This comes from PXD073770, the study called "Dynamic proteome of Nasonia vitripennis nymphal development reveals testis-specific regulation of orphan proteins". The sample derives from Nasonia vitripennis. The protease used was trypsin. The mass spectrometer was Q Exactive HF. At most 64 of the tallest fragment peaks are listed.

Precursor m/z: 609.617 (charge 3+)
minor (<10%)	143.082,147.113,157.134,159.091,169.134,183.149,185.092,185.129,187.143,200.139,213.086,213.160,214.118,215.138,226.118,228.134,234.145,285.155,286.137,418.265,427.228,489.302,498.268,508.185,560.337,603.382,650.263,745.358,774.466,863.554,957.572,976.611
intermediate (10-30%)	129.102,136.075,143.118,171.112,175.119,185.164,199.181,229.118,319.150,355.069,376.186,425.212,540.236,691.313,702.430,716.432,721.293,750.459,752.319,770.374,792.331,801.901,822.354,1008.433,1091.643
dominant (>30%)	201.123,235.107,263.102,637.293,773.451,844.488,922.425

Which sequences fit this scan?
{"AAAAC[+57.0215]FEAIGLDPDSYR": "secure"}

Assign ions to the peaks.
ion	m/z
y1+	175.119
y3+	425.212
y4+	540.236
y5+	637.293
y5++	319.150
y6+	752.319
y8+	922.425
b2+	143.082
b3+	214.118
b4+	285.155
b7+	721.293
b8+	792.331
internal-GLD	286.137
internal-AC[+57.0215]FE	508.185
Imm-Y	136.075
Apparently also in the isolation window: DFIAGGVAAAISK (2+, m/z 610.34): y1+ 147.113, y2+ 234.145, b2+ 263.102, b3+ 376.186, y4+ 418.265, y5+ 489.302, y6+ 560.337, y8+ 716.432, y9+ 773.451, y10+ 844.488, y11+ 957.572